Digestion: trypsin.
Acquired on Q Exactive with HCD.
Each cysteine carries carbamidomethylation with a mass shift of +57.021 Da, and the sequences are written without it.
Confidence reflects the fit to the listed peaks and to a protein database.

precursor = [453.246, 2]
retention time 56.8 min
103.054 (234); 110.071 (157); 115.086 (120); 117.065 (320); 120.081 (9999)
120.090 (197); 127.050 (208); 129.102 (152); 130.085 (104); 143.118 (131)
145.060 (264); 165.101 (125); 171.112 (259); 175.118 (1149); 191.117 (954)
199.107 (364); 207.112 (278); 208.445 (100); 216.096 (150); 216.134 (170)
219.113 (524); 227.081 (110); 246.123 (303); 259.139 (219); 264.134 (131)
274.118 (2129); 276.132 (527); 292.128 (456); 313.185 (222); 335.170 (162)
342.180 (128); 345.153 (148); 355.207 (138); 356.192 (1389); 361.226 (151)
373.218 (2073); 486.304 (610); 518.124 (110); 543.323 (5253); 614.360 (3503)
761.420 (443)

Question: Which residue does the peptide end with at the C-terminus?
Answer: Arginine, written R.

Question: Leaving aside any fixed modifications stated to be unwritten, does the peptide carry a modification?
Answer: No, there is none to report.

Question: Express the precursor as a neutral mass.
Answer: It is 904.477 Da, since (m/z − 1.00728) × 2 gives that value.

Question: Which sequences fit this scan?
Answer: GSFAGLPTR (0.99)

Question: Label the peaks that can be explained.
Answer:
120.081 → Imm-F
543.323 → y5
614.360 → y6
274.118 → b3-H2O
373.218 → y3
356.192 → y3-NH3
175.118 → y1
191.117 → int. FA-CO
486.304 → y4
276.132 → int. FAG
219.113 → int. FA
292.128 → b3
761.420 → y7
199.107 → int. PT
117.065 → a2
145.060 → b2
171.112 → int. GL
259.139 → y2-NH3
127.050 → b2-H2O
345.153 → b4-H2O
355.207 → y3-H2O
143.118 → int. GL-CO
264.134 → a3

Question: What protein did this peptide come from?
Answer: Mir1 protein (DASC09_008540, A0AAV5QFU0, Saccharomycopsis crataegensis), residues 260 to 268.

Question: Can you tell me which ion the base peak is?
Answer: Identity of m/z 120.081: Imm-F - the immonium ion of phenylalanine.

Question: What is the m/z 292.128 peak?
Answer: The m/z 292.128 peak is b3, meaning the first 3 residues (GSF), charge 1+.